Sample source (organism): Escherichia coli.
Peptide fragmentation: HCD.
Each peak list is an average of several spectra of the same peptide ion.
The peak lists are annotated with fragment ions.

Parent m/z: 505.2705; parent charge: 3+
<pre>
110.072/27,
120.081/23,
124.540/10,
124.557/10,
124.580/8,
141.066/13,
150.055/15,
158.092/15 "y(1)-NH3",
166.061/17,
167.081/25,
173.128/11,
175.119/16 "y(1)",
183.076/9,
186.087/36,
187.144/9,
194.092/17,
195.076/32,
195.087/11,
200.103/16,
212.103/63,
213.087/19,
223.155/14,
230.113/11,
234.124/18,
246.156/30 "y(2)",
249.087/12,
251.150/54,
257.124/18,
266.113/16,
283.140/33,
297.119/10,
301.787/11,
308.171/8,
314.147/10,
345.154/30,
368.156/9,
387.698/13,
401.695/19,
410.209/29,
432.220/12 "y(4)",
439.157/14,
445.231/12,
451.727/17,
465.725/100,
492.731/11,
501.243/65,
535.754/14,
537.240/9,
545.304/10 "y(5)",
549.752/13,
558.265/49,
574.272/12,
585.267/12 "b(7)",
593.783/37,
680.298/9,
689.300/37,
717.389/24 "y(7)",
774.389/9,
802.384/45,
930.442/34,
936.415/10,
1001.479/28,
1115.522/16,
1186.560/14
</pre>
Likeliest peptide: SGPGATNLVTAIADAR
Posterior probability: 0.90
Modified residues: none | Chemical formula: C63H108N20O23 | Matched intensity: 9% | From protein: Acetolactate synthase isozyme 1 large subunit (ilvB, P08142) | Position in protein: 84-99 | Species: Escherichia coli | Order not shown by the fragments: S1-N7, L8-V9, T10-A11, A13-D14